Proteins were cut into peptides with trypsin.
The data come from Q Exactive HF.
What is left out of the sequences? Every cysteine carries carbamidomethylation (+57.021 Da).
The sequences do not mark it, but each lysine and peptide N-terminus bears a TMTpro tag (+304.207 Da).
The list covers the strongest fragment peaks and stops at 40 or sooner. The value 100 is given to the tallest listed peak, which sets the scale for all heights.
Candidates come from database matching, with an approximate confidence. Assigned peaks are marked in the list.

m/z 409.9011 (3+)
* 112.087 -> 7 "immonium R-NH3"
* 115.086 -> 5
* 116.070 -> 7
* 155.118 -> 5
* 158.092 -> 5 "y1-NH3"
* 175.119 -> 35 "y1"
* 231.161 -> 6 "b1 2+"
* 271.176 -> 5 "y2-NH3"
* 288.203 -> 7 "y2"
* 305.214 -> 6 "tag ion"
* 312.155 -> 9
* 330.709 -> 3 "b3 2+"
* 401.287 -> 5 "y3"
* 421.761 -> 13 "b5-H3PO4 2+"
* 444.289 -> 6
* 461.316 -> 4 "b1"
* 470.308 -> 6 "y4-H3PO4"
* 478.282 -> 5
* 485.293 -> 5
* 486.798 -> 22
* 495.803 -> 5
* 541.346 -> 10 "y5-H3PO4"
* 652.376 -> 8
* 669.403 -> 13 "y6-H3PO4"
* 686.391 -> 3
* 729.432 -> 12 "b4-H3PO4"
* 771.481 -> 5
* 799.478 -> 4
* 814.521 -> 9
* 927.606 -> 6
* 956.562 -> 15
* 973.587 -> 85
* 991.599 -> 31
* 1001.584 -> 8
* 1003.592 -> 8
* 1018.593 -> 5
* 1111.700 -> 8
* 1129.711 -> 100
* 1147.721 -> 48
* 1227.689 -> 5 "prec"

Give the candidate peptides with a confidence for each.
RQAS[Phospho]LIR, probability 0.99

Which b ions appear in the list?
b1 and b3.

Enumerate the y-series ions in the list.
y1, y2 and y3.